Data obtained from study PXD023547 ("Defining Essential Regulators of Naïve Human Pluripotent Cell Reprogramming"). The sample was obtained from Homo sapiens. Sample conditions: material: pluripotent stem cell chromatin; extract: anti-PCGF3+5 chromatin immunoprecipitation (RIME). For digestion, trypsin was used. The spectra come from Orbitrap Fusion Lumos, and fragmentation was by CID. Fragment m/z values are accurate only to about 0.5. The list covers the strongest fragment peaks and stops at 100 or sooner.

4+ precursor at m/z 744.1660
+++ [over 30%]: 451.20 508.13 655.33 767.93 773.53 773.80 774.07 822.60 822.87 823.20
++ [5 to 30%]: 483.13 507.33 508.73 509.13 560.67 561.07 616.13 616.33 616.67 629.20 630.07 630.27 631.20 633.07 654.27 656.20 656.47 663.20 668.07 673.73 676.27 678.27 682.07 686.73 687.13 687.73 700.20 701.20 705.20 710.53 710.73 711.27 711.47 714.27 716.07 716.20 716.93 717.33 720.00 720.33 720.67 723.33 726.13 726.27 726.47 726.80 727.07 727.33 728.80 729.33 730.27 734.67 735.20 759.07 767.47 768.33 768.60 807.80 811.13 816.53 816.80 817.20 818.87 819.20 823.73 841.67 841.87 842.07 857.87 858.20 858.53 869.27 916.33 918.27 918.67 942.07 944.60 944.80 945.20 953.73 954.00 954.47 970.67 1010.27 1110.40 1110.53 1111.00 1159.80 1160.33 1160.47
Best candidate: (+304.21)-LFIGGLNTETNEK(+114.03)ALEAVFGK(+304.21) (40%)
Precursor neutral mass: 2972.635 Da
Fragment annotation:
- 451.20: y1
- 508.13: y2
- 655.33: y3
- 954.47: y6
- 678.27: b3
- 735.20: b4
- 954.00: b14²⁺
- 1110.40: b17²⁺
- 717.33: b4-H2O
- 656.20: y3 iso1